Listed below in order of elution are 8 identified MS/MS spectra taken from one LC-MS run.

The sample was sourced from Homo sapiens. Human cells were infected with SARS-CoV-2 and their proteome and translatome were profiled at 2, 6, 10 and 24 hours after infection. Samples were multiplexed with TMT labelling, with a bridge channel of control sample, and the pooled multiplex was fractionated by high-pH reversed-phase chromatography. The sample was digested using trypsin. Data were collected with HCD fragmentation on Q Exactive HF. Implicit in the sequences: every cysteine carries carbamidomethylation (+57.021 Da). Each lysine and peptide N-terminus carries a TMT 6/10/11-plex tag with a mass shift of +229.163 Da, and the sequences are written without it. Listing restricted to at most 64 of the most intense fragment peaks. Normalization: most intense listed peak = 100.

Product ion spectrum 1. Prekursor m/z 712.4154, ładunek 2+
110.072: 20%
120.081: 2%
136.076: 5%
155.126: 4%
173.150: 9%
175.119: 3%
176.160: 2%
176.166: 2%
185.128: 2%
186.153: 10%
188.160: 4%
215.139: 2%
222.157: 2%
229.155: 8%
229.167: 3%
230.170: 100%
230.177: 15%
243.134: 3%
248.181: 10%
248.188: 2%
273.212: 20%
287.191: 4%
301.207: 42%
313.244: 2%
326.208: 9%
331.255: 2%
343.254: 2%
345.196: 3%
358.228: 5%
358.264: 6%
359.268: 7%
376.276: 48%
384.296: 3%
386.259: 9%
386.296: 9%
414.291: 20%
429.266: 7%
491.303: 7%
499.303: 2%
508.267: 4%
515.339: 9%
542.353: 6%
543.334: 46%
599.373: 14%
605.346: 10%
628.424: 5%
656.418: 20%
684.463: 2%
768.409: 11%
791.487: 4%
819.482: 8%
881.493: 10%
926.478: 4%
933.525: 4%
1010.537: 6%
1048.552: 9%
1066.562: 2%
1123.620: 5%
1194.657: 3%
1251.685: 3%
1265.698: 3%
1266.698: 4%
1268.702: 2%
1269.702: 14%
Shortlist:
1) AIELYNDK (secure)
Fragment annotation: imm. Y at 136.076, internal IE-CO at 215.139, cleaved tag at 230.170, internal IE at 243.134, a1+ at 273.212, b1+ at 301.207, y1-H2O+ at 358.264, y1+ at 376.276, a2+ at 386.296, b2+ at 414.291, y2+ at 491.303, a3+ at 515.339, b3+ at 543.334, y3+ at 605.346, a4+ at 628.424, b4+ at 656.418, y4+ at 768.409, a5+ at 791.487, b5+ at 819.482, y5+ at 881.493, b6+ at 933.525, y6+ at 1010.537, b7+ at 1048.552, y7+ at 1123.620

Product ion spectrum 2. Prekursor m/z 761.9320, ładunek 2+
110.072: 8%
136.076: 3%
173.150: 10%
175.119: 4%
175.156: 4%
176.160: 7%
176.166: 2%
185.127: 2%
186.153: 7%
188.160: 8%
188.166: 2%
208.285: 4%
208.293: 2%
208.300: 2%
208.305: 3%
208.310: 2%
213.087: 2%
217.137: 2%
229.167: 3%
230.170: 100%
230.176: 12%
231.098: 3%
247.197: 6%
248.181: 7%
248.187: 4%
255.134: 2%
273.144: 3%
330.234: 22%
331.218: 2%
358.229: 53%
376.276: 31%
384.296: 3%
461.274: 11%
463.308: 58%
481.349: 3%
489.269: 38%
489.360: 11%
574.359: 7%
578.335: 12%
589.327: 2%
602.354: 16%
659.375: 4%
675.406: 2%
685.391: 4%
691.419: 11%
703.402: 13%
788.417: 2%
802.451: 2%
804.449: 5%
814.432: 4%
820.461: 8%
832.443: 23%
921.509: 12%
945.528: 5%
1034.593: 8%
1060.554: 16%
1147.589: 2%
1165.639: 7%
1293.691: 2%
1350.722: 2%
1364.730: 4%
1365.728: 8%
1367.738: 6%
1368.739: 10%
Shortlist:
1) QMLTEIDSK (secure)
Fragment annotation: internal TE-H2O at 213.087, cleaved tag at 230.170, internal TE at 231.098, a1+ at 330.234, b1+ at 358.229, y1+ at 376.276, a2+ at 461.274, y2+ at 463.308, b2+ at 489.269, a3+ at 574.359, y3+ at 578.335, b3+ at 602.354, a4+ at 675.406, b4-H2O+ at 685.391, y4+ at 691.419, b4+ at 703.402, y5-H2O+ at 802.451, a5+ at 804.449, b5-H2O+ at 814.432, y5+ at 820.461, b5+ at 832.443, y6+ at 921.509, b6+ at 945.528, y7+ at 1034.593, b7+ at 1060.554, b8+ at 1147.589, y8+ at 1165.639

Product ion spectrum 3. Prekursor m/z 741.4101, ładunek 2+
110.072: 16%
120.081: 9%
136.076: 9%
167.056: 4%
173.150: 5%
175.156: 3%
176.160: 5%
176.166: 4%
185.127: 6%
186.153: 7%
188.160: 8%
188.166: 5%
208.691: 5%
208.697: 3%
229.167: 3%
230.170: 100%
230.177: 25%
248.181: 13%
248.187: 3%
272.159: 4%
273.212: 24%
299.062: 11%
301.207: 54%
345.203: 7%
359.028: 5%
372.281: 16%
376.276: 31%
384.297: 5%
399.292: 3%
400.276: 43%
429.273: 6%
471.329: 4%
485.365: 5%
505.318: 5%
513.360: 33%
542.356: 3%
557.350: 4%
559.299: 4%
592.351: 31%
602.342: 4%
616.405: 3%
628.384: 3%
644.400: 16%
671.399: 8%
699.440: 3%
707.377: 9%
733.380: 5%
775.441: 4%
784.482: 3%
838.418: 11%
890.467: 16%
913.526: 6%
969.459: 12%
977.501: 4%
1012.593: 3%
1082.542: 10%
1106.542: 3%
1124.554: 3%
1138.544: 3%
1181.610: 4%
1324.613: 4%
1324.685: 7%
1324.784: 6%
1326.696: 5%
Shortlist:
1) AVLMMDSEK (secure)
Fragment annotation: cleaved tag at 230.170, a1+ at 273.212, b1+ at 301.207, a2+ at 372.281, y1+ at 376.276, b2+ at 400.276, a3+ at 485.365, y2+ at 505.318, b3+ at 513.360, y3+ at 592.351, a4+ at 616.405, b4+ at 644.400, y4+ at 707.377, b5+ at 775.441, y5+ at 838.418, b6+ at 890.467, y6+ at 969.459, b7+ at 977.501, y7+ at 1082.542, b8+ at 1106.542, y8+ at 1181.610

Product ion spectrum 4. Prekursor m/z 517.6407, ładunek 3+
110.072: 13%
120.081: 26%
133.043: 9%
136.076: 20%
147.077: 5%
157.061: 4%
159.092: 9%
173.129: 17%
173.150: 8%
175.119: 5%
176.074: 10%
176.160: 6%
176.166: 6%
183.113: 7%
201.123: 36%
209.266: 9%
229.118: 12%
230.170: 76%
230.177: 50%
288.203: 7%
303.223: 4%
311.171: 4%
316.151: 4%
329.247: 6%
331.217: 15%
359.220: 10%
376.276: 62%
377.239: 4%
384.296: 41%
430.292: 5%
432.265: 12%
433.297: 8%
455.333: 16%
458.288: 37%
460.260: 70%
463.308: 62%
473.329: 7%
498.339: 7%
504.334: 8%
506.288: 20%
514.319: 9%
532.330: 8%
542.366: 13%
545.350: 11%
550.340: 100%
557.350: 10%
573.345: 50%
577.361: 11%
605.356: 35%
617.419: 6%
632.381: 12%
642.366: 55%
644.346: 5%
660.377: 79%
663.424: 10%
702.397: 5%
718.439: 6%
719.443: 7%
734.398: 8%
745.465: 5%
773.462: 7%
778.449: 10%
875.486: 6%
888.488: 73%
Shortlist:
1) TELSIDISSK (secure)
Fragment annotation: internal LS-CO at 173.129, internal LS-H2O at 183.113, internal LS at 201.123, internal ID at 229.118, cleaved tag at 230.170, a1+ at 303.223, internal SID at 316.151, b1+ at 331.217, y1+ at 376.276, a2+ at 432.265, b2+ at 460.260, y2+ at 463.308, y3-H2O+ at 532.330, a3+ at 545.350, y3+ at 550.340, b3+ at 573.345, a4+ at 632.381, b4-H2O+ at 642.366, b4+ at 660.377, y4+ at 663.424, a5+ at 745.465, b5+ at 773.462, y5+ at 778.449, b6+ at 888.488

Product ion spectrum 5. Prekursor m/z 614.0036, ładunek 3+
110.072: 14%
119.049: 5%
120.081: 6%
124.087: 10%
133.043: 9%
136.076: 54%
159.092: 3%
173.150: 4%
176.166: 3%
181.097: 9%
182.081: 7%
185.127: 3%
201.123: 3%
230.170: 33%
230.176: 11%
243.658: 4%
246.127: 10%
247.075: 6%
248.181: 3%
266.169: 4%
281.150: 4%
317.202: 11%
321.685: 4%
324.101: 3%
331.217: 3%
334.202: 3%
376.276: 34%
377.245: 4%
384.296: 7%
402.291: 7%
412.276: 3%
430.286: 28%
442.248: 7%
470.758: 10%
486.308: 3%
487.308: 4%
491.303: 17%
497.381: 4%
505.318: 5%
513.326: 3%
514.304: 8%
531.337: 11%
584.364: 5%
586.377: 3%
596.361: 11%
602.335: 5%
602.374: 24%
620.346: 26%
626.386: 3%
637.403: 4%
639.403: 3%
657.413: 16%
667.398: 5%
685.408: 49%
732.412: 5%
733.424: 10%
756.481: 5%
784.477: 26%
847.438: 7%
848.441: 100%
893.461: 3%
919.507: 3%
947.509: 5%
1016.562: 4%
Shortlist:
1) SLPSAVYCIEDK (secure)
Fragment annotation: imm. C(cam) at 133.043, imm. Y at 136.076, cleaved tag at 230.170, b1+ at 317.202, internal YC at 324.101, y1+ at 376.276, a2+ at 402.291, b2-H2O+ at 412.276, b2+ at 430.286, y2+ at 491.303, b4-H2O+ at 596.361, y3-H2O+ at 602.335, y3+ at 620.346, a5+ at 657.413, b5-H2O+ at 667.398, b5+ at 685.408, y4+ at 733.424, a6+ at 756.481, b6+ at 784.477, y5+ at 893.461

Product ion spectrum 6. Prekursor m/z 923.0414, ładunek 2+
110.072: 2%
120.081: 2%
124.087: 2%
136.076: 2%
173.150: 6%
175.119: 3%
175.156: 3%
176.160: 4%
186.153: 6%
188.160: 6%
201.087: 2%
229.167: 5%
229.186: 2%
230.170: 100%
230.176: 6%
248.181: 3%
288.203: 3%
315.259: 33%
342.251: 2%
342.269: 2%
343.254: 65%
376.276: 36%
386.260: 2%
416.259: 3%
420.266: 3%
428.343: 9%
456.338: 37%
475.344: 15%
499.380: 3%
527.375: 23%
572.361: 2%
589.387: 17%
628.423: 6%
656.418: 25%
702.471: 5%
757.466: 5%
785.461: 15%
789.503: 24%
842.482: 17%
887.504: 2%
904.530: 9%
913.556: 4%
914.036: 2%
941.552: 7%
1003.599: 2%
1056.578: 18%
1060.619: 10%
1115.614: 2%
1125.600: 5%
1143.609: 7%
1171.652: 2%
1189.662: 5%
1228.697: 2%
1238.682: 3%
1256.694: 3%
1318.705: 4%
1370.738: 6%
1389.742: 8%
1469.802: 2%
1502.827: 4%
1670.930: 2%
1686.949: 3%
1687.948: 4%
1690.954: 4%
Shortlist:
1) LIAEEGVDSLNVK (secure)
Fragment annotation: internal AE at 201.087, cleaved tag at 230.170, a1+ at 315.259, b1+ at 343.254, y1+ at 376.276, a2+ at 428.343, b2+ at 456.338, y2+ at 475.344, a3+ at 499.380, b3+ at 527.375, y3-NH3+ at 572.361, y3+ at 589.387, a4+ at 628.423, b4+ at 656.418, y4+ at 702.471, a5+ at 757.466, b5+ at 785.461, y5+ at 789.503, b6+ at 842.482, y6-NH3+ at 887.504, y6+ at 904.530, a7+ at 913.556, parent-H2O++ at 914.036, b7+ at 941.552, y7+ at 1003.599, b8+ at 1056.578, y8+ at 1060.619, a9+ at 1115.614, b9-H2O+ at 1125.600, b9+ at 1143.609, y9-H2O+ at 1171.652, y9+ at 1189.662, a10+ at 1228.697, b10-H2O+ at 1238.682, b10+ at 1256.694, y10+ at 1318.705, b11+ at 1370.738, y11+ at 1389.742, b12+ at 1469.802, y12+ at 1502.827

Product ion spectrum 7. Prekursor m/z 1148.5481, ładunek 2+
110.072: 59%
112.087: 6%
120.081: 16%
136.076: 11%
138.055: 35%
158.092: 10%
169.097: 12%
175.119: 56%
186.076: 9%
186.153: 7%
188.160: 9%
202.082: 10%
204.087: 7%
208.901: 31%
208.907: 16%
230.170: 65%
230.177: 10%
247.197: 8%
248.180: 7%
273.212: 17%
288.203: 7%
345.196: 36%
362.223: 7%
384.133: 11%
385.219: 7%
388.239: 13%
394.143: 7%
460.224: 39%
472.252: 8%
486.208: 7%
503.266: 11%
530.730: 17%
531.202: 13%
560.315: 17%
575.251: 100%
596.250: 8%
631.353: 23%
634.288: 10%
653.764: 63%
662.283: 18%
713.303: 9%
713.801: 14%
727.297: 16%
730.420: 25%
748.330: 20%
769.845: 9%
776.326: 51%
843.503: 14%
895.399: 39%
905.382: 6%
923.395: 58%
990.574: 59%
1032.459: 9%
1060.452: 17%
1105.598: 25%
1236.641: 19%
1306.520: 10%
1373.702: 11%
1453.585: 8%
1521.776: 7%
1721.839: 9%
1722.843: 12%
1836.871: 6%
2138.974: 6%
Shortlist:
1) DDDSNFHMDFIVAASNLR (secure)
Fragment annotation: imm. H at 110.072, imm. R-NH3 at 112.087, imm. F at 120.081, y1-NH3+ at 158.092, y1+ at 175.119, internal SN at 202.082, cleaved tag at 230.170, y2+ at 288.203, b1+ at 345.196, internal HMD at 384.133, y3-NH3+ at 385.219, internal MDF at 394.143, b2+ at 460.224, y4-NH3+ at 472.252, internal SNFH at 486.208, internal FHMD at 531.202, y5+ at 560.315, b3+ at 575.251, y6+ at 631.353, a4+ at 634.288, b9++ at 653.764, b4+ at 662.283, b10++ at 727.297, y7+ at 730.420, a5+ at 748.330, b5+ at 776.326, y8+ at 843.503, b14-H2O++ at 895.399, b6-H2O+ at 905.382, b6+ at 923.395, y9+ at 990.574, a7+ at 1032.459, b7+ at 1060.452, y10+ at 1105.598, y11+ at 1236.641, b9+ at 1306.520, y12+ at 1373.702, b10+ at 1453.585, y15+ at 1721.839, y15+ isotope at 1722.843, y16+ at 1836.871

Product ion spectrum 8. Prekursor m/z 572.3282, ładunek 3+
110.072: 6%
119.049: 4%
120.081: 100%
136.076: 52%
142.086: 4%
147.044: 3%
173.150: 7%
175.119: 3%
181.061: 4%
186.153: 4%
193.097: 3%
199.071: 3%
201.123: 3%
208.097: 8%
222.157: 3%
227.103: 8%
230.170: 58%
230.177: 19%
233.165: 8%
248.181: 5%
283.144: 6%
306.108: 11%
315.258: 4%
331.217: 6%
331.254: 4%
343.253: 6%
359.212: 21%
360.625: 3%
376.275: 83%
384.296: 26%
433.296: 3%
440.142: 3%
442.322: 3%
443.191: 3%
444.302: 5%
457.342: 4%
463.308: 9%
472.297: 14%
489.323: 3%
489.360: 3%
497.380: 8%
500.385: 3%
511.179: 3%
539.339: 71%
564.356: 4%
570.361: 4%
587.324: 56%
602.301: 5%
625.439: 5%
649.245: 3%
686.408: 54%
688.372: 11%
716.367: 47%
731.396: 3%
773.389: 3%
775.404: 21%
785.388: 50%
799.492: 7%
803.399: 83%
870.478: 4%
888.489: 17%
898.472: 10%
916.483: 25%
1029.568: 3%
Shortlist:
1) EIDESLIFYK (secure)
Fragment annotation: imm. F at 120.081, imm. Y at 136.076, internal SL at 201.123, cleaved tag at 230.170, a1+ at 331.217, b1+ at 359.212, y1+ at 376.275, a2+ at 444.302, b2+ at 472.297, y2+ at 539.339, b3+ at 587.324, y3+ at 686.408, a4+ at 688.372, b4+ at 716.367, a5+ at 775.404, b5-H2O+ at 785.388, y4+ at 799.492, b5+ at 803.399, a6+ at 888.489, b6-H2O+ at 898.472, b6+ at 916.483, b7+ at 1029.568